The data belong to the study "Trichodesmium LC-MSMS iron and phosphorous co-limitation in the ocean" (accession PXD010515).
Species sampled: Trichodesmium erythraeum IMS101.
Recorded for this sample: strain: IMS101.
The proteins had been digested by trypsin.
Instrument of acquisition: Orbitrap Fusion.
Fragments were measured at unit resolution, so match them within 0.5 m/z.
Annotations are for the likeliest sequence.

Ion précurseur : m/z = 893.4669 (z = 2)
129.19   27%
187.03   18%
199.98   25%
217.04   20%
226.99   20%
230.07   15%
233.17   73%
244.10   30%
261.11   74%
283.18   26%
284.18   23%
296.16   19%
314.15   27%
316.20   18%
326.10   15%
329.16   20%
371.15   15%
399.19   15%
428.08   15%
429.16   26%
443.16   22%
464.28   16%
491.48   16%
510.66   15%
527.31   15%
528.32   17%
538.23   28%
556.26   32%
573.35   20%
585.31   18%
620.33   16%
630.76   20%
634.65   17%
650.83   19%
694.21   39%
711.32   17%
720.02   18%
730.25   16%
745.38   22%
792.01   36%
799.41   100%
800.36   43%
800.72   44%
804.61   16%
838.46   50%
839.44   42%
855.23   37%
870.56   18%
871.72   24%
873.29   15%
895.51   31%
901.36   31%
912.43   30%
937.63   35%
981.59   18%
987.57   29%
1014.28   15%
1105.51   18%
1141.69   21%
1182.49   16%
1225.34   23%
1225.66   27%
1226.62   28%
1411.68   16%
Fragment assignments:
244.10,y2+
573.35,y5+
799.41,y7+
912.43,y8+
1225.66,y11+
261.11,b2+
745.38,b7+
987.57,b9+
429.16,b4-H2O+
1411.68,b13-H2O+
233.17,a2+
556.26,y5-NH3+ or y10-H2O++
800.36,y7+ M+1
Best hit: FIVSNPSEIPESELPK - good, 90%
Modified residues: none
Theoretical neutral mass: 1784.9196 Da
Mass error: -0.2 ppm
Explained intensity: 31%
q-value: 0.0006